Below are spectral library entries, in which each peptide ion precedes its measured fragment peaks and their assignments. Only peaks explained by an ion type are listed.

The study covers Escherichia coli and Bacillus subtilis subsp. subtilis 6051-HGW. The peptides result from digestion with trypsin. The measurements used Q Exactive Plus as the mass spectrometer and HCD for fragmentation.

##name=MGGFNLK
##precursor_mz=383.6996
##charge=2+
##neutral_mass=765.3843
mass	Int.	label
84.0812	5	immonium K-NH3
86.0969	11	immonium L/I
87.0558	5	immonium N
104.0532	100	immonium M
120.0809	7	immonium F
129.1022	6	y1-H2O
130.0865	3	y1-NH3
147.1129	6	y1
161.0739	4	a2
189.0692	7	b2
260.1962	8	y2
262.1182	4	internal-FN
319.1401	4	internal-GFN
357.2117	4	y3-NH3
374.2401	5	y3
376.1621	5	internal-GGFN
578.3314	3	y5
635.3515	11	y6
Chance of being right: 99%

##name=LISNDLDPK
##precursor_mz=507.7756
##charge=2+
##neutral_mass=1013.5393
mass	Int.	label
84.0815	8	immonium K-NH3
86.0971	100	immonium L/I
129.1025	13	y1-H2O
147.1128	8	y1
199.1806	79	a2
202.0833	2	internal-SN
226.1552	12	y2-H2O
227.1759	14	b2
244.1655	77	y2
317.1100	8	internal-SND
472.2769	2	y4
788.3782	26	y7
Chance of being right: 99%

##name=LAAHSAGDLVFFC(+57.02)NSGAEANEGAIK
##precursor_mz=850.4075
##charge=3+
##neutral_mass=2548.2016
mass	Int.	label
202.0825	6	internal-NS
260.1959	8	y2
267.1466	4	b6-H2O++
275.0805	6	internal-C(+57.02)N
295.1426	5	internal-FF
308.1063	15	internal-FC(+57.02)
362.1131	6	internal-C(+57.02)NS
388.2541	19	y4
393.2241	5	b4
517.2972	6	y5
631.3455	16	y6
702.3790	28	y7
723.3414	28	b8
831.4200	32	y8
836.4241	48	b9
902.4594	23	y9
917.4926	6	b10-H2O
935.4930	100	b10
959.4727	54	y10
1046.5110	33	y11
1082.5566	43	b11
1143.5210	16	y12-NH3
1160.5518	32	y12
1229.6320	24	b12
1303.5436	13	y13-NH3
1320.5861	18	y13
1467.6591	5	y14
1614.7170	5	y15
Chance of being right: 99%

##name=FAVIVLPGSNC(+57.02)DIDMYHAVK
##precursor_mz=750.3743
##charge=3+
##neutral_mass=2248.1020
mass	Int.	label
185.1650	23	internal-VI-CO
191.1175	25	a2
213.1591	27	internal-VI
219.1131	65	b2
242.1138	3	internal-PGS
246.1802	5	y2
284.1960	6	internal-AVI
312.2280	12	internal-VIV
317.2188	6	y3
318.1806	47	b3
356.1575	3	internal-PGSN
383.2660	5	internal-AVIV
403.2690	6	a4
431.2652	17	b4
454.2780	4	y4
530.3336	11	b5
631.2172	5	internal-PGSNC(+57.02)D
748.3780	6	y6
794.8412	4	y14-H2O++
803.8523	100	y14++
860.3973	23	y15++
863.4105	12	y7
1091.5133	5	y9
1606.6855	17	y14
Chance of being right: 99%